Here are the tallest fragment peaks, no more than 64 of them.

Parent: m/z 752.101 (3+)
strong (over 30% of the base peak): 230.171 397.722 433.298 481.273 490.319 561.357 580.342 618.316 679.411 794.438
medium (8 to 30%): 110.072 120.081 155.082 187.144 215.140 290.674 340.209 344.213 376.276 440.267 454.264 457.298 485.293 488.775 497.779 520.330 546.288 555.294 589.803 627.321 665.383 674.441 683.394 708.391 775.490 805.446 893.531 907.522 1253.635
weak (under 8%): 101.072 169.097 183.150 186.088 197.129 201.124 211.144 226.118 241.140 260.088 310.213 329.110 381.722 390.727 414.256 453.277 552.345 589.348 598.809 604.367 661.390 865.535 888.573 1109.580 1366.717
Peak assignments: 376.276 y1 | 433.298 y2 | 490.319 y3 | 561.357 y4 | 674.441 y5 | 775.490 y6 | 888.573 y7 | 344.213 b1 | 481.273 b2 | 241.140 b2^2 | 580.342 b3 | 290.674 b3^2 | 679.411 b4 | 340.209 b4^2 | 794.438 b5 | 397.722 b5^2 | 907.522 b6 | 454.264 b6^2 | 497.779 b7^2 | 1109.580 b8 | 555.294 b8^2 | 598.809 b9^2 | 1253.635 b10 | 627.321 b10^2 | 1366.717 b11 | 665.383 y12-18^2 | 488.775 b7-18^2 | 546.288 b8-18^2 | 589.803 b9-18^2 | 618.316 b10-18^2 | 453.277 a2 | 552.345 a3 | 186.088 AGG internal | 187.144 IT-28 internal | 197.129 IT-18 internal | 201.124 IS internal | 215.140 IT internal | 260.088 DSG internal | 110.072 immonium H | 230.171 tag ion
Candidates, best first:
#1 (tmt)-NHVVDISDSGLITIAGGK(tmt), probability 99%
PTMs: a TMT 6/10/11-plex tag on the N-terminus and a TMT 6/10/11-plex tag on K18; Formula: C93[13C]8H170N24[15N]2O31; Calculated monoisotopic mass: 2253.2734 Da; Share of listed intensity explained: 80%; Order not fixed by the main ion series: none

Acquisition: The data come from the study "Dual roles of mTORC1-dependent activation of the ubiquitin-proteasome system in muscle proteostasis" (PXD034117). The sample was obtained from Mus musculus. Conditions of this sample: material: skeletal muscle. Proteins were digested with trypsin. The mass spectrometer was Q Exactive HF.